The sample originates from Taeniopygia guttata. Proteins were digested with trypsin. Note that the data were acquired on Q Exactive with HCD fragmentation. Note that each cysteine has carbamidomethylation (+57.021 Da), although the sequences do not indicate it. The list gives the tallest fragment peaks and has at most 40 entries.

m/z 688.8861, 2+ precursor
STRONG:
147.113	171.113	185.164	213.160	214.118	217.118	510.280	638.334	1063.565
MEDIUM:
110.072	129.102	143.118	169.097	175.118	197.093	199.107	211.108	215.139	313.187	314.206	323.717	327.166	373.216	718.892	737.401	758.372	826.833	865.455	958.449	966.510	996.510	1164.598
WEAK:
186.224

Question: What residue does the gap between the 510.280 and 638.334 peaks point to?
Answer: The gap is 128.054, which matches glutamine (Q), residue mass 128.059.

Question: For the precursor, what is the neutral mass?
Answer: Neutral mass = 2 × (m/z − 1.00728) = 1375.758 Da.

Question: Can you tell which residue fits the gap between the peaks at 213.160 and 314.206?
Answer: The separation is 101.046, consistent with threonine (T) at residue mass 101.048.

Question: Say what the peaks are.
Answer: y2 217.118, y3 373.216, y4 510.280, y5 638.334, y6 737.401, y7 865.455, y8 966.510, y9 1063.565, y10 1164.598, b2 213.160, b3 314.206, y2-H2O 199.107, a2 185.164, int. LT 215.139, int. PTQ 327.166, immonium H 110.072

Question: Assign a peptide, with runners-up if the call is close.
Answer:
1. VLTPTQVQHRPT, probability 0.99

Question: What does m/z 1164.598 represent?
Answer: m/z 1164.598, ion y10, the last 10 residues (TPTQVQHRPT), charge 1+.

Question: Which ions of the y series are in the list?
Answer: y2, y3, y4, y5, y6, y7, y8, y9 and y10.

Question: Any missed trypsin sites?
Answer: No site was missed.